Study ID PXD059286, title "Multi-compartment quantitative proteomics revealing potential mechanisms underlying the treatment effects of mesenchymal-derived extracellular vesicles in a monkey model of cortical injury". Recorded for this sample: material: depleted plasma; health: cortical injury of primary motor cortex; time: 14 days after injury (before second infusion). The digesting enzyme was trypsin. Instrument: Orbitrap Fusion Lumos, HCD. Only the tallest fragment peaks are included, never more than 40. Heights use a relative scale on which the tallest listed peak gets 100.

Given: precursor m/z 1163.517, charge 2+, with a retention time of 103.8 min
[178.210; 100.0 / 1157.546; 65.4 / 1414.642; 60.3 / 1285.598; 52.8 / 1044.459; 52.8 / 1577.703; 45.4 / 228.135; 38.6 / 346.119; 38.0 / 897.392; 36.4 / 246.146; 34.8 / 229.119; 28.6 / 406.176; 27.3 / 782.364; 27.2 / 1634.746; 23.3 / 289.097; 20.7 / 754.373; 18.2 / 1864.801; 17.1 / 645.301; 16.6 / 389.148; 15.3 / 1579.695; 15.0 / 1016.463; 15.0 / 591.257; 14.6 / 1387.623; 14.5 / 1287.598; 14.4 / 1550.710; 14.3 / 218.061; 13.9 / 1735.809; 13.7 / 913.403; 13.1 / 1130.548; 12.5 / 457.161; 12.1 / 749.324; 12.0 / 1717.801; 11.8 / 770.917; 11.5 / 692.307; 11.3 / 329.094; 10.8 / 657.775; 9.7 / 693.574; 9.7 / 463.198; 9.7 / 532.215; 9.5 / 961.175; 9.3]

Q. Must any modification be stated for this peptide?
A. Yes, namely carbamidomethylation on C3 and carbamidomethylation on C18.

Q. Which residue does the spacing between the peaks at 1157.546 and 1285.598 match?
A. It works out to 128.052, which fits glutamine (Q) (residue mass 128.059).

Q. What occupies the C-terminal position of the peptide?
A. V = valine.

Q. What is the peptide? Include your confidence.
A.
#1 AAC[+57.0215]TQLHDFLQEYGTQGC[+57.0215]QV (confidence 99%)

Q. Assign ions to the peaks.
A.
218.061: internal GC[+57.0215]
228.135: y_2-H2O
229.119: y_2-NH3
246.146: y_2
289.097: internal C[+57.0215]Q
346.119: internal QGC[+57.0215]
389.148: y_3-NH3
406.176: y_3
463.198: y_4
532.215: b_5
591.257: y_5
645.301: b_6
692.307: y_6
749.324: y_7
754.373: a_7
782.364: b_7
897.392: b_8
1016.463: a_9
1044.459: b_9
1157.546: b_10
1285.598: b_11
1414.642: b_12
1577.703: b_13
1634.746: b_14

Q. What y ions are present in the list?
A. y2, y3, y4, y5, y6 and y7.